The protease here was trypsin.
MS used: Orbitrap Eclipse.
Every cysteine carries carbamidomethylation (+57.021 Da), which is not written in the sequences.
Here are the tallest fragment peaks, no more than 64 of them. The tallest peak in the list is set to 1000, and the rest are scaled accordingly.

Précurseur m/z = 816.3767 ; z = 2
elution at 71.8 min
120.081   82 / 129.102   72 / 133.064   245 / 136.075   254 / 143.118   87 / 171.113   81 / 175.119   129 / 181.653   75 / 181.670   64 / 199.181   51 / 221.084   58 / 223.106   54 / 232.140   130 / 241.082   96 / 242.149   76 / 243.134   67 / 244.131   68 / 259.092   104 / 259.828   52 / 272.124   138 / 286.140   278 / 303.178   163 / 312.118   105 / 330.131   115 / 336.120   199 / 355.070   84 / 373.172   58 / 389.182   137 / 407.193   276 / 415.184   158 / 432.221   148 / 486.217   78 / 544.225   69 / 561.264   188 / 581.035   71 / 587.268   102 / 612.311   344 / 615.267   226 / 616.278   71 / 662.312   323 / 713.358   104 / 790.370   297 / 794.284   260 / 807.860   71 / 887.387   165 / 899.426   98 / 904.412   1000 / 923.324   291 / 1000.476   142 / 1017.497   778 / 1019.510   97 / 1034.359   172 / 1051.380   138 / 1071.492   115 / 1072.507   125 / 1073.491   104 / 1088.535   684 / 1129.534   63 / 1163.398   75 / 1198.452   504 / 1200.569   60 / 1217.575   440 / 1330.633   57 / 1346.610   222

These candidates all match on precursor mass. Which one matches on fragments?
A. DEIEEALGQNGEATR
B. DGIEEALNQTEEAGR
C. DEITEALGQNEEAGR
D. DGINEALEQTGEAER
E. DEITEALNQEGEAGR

Answer: B, DGIEEALNQTEEAGR. Ion matches (b and y): 1 for A, 17 for B, 7 for C, 8 for D and 5 for E.

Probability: 0.99
Assigned peaks:
175.12 → y1
232.14 → y2
303.18 → y3
432.22 → y4
561.26 → y5
662.31 → y6
790.37 → y7
904.41 → y8
1017.50 → y9
1088.54 → y10
1217.58 → y11
1346.61 → y12
286.14 → b3
415.18 → b4
544.23 → b5
615.27 → b6
1071.49 → b10
887.39 → y8-NH3
1000.48 → y9-NH3
587.27 → a6
807.86 → precursor-NH3++
143.12 → int(GI-CO)
171.11 → int(GI)
241.08 → int(EE-H2O)
243.13 → int(IE)
259.09 → int(EE)
312.12 → int(EEA-H2O)
330.13 → int(EEA)